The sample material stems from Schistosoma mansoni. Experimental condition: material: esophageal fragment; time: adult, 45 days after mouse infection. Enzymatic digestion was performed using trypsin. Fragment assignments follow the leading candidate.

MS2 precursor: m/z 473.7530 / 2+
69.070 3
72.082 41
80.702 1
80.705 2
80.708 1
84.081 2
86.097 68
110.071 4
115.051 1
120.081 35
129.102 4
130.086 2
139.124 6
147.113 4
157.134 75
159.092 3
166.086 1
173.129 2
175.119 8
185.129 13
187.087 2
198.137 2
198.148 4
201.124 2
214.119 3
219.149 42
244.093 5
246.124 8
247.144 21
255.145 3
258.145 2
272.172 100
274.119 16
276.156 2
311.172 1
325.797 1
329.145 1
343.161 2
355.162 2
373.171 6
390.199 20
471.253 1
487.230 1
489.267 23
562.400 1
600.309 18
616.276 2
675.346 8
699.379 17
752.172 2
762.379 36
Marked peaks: y1 (147.113), y2 (276.156), y3 (390.199), y4 (489.267), y5 (675.346), y6 (762.379), b2 (185.129), y1-H2O (129.102), y1-NH3 (130.086), y2-H2O (258.145), y3-NH3 (373.171), y4-H2O (471.253), a2 (157.134), int IS-CO (173.129), int IS (201.124), int VN (214.119), int NE (244.093), int SW-CO (246.124), int SW (274.119), int VNE (343.161), int SWVN (487.230), Imm-V (72.082), Imm-K-NH3 (84.081), Imm-L/I (86.097), Imm-W (159.092)
Peptide: AISWVNEK (secure)
Modifications: none | Molecular formula: C43H67N11O13 | Calculated monoisotopic mass: 945.4920 Da | Mass error: -0.6 ppm | Backbone bonds with an ion: 6 of 7 | Protein match: Spectrin alpha chain (A0A5K4F8H0) | Residues: 269-276 | Protein's organism: Schistosoma mansoni | Measured neutral mass: 945.491 Da